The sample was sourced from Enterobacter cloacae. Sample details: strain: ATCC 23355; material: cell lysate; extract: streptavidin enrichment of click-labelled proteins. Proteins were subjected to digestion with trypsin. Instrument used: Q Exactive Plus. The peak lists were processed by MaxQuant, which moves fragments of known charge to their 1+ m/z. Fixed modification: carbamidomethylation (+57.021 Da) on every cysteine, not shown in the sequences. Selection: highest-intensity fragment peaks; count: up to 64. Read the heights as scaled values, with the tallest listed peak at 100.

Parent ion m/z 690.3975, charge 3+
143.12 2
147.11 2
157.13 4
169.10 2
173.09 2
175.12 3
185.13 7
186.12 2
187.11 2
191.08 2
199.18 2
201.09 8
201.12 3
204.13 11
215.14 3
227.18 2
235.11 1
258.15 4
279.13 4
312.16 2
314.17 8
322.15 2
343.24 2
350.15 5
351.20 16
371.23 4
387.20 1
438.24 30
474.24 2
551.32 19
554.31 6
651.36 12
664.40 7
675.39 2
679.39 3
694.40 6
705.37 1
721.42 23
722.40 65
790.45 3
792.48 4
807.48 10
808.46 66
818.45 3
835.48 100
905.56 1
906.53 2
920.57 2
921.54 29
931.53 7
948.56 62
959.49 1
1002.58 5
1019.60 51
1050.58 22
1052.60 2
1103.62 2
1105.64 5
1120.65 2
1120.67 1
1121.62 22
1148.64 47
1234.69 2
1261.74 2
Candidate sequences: {"RPK(carb)EPAILAEISGIISFGK": "fairly high"}
Modifications: carbamylation on K3 | Elemental formula: C94H157N25O27 | Calculated monoisotopic mass: 2068.1681 Da | Precursor mass error: +1.3 ppm | Intensity explained: 94% | Bond coverage: 15 of 18 | Protein's organism: Enterobacter cloacae | Residues whose order the peaks leave open: R1-E4
Peak identities: 835.48 [b7], 808.46 [y8], 722.40 [b6], 948.56 [b8], 1019.60 [b9], 1148.64 [b10], 438.24 [y4], 921.54 [y9], 721.42 [y7], 1121.62 [y11], 1050.58 [y10], 551.32 [y5], 351.20 [y3], 651.36 [b5], 204.13 [y2], 807.48 [a7], 201.09 [int AE], 314.17 [int LAE], 931.53 [b8-NH3], 664.40 [y6], 185.13 [int AI], 694.40 [a6], 554.31 [b4], 1002.58 [b9-NH3], 157.13 [int AI-CO], 258.15 [int ISG], 371.23 [int ISGI], 201.12 [int IS], 790.45 [y8-H2O], 818.45 [b7-NH3], 1234.69 [y12], 147.11 [y1], 187.11 [y2-NH3], 1120.65 [a10], 1103.62 [y11-H2O], 169.10 [int PA], 227.18 [int IL], 920.57 [a8], 173.09 [int AE-CO], 1261.74 [b11], 186.12 [y2-H2O], 199.18 [int IL-CO], 705.37 [b6-NH3], 235.11 [int SF]